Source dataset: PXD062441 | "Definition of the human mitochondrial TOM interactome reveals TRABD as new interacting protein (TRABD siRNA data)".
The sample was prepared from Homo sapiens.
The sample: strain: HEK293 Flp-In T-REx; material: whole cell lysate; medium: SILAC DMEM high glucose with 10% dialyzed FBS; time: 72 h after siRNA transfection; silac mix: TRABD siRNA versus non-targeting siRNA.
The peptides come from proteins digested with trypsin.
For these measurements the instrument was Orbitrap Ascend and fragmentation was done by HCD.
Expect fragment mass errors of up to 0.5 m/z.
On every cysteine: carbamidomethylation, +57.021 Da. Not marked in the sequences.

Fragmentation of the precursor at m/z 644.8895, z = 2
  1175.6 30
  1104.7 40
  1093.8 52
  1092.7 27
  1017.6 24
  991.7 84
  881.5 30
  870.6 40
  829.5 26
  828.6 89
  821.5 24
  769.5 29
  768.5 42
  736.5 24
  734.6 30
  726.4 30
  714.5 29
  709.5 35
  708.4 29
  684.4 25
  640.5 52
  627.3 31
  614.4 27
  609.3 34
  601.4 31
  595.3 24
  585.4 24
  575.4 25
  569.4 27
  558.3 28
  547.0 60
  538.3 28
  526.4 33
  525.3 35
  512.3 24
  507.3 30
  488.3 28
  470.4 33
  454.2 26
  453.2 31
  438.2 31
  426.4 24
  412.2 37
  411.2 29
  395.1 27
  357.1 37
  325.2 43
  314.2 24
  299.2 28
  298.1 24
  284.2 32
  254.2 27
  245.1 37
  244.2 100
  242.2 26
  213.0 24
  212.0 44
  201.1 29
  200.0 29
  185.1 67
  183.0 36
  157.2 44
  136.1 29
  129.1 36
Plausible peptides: {"LALYNLLAYVK(+8)": "98%"}
PTMs: a heavy SILAC label on K11 | Formula: C57[13C]6H101N11[15N]2O15 | Monoisotopic mass: 1287.7682 Da | Mass error: -2.9 ppm | Share of listed intensity explained: 29% | Bond coverage: 8 of 10 | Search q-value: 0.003 | Protein match: Interferon-induced protein with tetratricopeptide repeats 5 (IFIT5, Q13325) | Location: 51-61 | Protein's organism: Homo sapiens | Measured neutral mass: 1287.764 Da | Residues whose order the peaks leave open: A8-Y9, V10-K11
Peak annotations:
136.1: immonium Y
157.2: a2
185.1: b2
254.2: y2
298.1: b3
470.4: y4-H2O
488.3: y4
558.3: b5-NH3
575.4: b5
601.4: y5
714.5: y6
828.6: y7
829.5: y7 13C
991.7: y8
1017.6: b9-H2O
1104.7: y9
1175.6: y10